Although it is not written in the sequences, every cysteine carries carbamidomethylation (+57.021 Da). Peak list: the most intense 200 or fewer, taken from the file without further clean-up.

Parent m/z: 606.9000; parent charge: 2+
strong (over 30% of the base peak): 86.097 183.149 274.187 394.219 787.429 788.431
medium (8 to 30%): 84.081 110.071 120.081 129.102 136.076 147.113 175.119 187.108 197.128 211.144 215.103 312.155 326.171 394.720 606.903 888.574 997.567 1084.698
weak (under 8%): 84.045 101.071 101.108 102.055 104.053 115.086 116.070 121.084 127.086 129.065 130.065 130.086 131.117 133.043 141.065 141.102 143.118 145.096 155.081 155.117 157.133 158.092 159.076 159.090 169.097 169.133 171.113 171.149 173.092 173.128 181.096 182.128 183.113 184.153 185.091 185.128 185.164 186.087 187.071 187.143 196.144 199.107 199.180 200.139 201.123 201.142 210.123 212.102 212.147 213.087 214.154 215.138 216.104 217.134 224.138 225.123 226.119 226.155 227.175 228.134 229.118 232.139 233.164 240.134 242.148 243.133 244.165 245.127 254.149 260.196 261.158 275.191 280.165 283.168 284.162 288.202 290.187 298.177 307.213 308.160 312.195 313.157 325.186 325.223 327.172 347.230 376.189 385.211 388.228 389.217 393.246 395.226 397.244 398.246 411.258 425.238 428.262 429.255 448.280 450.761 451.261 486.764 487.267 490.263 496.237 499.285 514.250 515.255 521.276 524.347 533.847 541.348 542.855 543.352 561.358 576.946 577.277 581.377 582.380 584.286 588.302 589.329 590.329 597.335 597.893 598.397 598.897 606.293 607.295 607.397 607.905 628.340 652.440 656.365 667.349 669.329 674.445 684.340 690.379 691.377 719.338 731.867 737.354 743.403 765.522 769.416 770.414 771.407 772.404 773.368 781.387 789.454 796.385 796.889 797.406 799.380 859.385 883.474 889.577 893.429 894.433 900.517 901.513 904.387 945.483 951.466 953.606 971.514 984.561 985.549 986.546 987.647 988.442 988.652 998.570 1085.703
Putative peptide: KPVTLILTSLK - 0.99
Mods: none; Formula: C57H105N13O15; Precursor error: +0.1 ppm; Share of listed intensity explained: 21%; Cleavages seen: 9 of 10; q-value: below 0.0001; Order not shown by the fragments: T4-L5
Ion assignments: 84.081: imm K-NH3; 86.097: imm L/I; 101.108: a1; 129.102: y1-H2O; 130.086: y1-NH3; 147.113: y1; 226.155: b2; 260.196: y2; 307.213: b3-H2O; 325.223: b3; 347.230: y3; 448.280: y4; 533.847: b10++; 542.855: y10++; 543.352: y10++ isotope; 561.358: y5; 597.893: prec-H2O++; 606.903: prec++; 652.440: b6; 674.445: y6; 765.522: b7; 888.574: y8; 889.577: y8 isotope; 953.606: b9; 987.647: y9; 988.652: y9 isotope; 1084.698: y10; 1085.703: y10 isotope
Probably co-isolated: VDPLPTVTDVR [z=2] - 175.119: y1; 215.103: b2; 274.187: y2; 312.155: b3; 389.217: y3; 425.238: b4; 490.263: y4; 589.329: y5; 690.379: y6; 787.429: y7; 900.517: y8; 997.567: y9

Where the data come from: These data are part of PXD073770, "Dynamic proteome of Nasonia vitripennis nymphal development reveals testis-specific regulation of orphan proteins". Origin (species): Nasonia vitripennis. Proteolysis: trypsin. Acquired on Q Exactive HF.